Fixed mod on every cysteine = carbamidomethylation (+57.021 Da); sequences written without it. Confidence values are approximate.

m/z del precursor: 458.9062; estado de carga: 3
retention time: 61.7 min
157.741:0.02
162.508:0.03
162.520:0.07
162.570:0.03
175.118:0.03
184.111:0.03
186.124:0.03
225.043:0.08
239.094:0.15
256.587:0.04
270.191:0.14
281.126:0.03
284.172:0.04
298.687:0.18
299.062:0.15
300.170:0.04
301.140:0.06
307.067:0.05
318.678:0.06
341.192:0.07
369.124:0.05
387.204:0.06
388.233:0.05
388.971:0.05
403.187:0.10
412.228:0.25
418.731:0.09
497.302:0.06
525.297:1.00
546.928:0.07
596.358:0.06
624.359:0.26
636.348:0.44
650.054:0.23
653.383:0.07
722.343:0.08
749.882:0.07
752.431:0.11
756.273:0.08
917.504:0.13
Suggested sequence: RLS(ph)WVQLAGHK, probability 50%; RIS(ph)WVQLAGHK, probability 50%
Mass alone cannot separate the I and L versions.
Peak annotations under the best match: [(270.191, "b2"), (284.172, "y2"), (318.678, "y6-17^2"), (341.192, "y3"), (412.228, "y4"), (525.297, "b4-98"), (624.359, "b5-98"), (636.348, "y6-17"), (653.383, "y6"), (722.343, "b5"), (752.431, "y7")]

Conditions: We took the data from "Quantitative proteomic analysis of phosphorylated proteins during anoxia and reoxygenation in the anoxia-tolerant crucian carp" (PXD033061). Taxon: Carassius carassius. Recorded for this sample: material: brain; extract: phosphopeptides (TiO2 enrichment). The peptides come from proteins digested with trypsin. The measurements were made on Q Exactive.